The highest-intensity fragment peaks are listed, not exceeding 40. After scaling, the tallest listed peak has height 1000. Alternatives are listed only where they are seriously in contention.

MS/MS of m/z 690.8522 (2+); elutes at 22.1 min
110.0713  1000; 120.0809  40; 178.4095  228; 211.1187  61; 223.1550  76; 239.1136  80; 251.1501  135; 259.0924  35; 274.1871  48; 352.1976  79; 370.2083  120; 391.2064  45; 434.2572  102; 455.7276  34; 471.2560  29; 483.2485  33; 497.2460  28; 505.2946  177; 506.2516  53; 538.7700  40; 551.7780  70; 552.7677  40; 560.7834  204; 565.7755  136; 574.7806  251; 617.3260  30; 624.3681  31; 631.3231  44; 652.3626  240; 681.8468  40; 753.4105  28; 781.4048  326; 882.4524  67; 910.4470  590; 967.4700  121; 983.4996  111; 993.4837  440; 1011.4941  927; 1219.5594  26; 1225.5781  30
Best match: (tmtpro)-EAFEETHLT, probability 99%
PTMs: a TMTpro tag on the N-terminus
Elemental formula: C55[13C]7H94N12[15N]2O21
Monoisotopic mass: 1379.6894 Da
Precursor error: +0.4 ppm
Matched intensity: 83%
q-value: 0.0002
Precursor neutral mass: 1379.690 Da
Cleavage: one end was not made by the enzyme
Residues the ladder does not order: none
Labelled peaks: imm H (110.0713) | b6 (1011.4941) | b5 (910.4470) | b6-H2O (993.4837) | b4 (781.4048) | b7++ (574.7806) | b3 (652.3626) | b2 (505.2946) | b7-H2O++ (565.7755) | internal HL (251.1501) | y3 (370.2083) | a6 (983.4996) | b1 (434.2572) | internal TH (239.1136) | y3-H2O (352.1976) | internal HL-CO (223.1550) | a5 (882.4524) | internal TH-CO (211.1187) | b8++ (631.3231) | precursor-H2O++ (681.8468) | imm F (120.0809) | internal EE (259.0924) | a3 (624.3681) | y4 (471.2560) | a4 (753.4105)

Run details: The material is from Homo sapiens. Recorded for this sample: strain: HCT116; material: cell lysate; extract: soluble fraction after 48-58 °C heat gradient; multiplexed treatments: water control, O-acetyl-ADP-ribose, ADP-ribose, nicotinamide, NAD, AMP (1 mM each). Proteolysis was carried out with trypsin. Acquisition details: instrument Orbitrap Fusion Lumos, fragmentation HCD.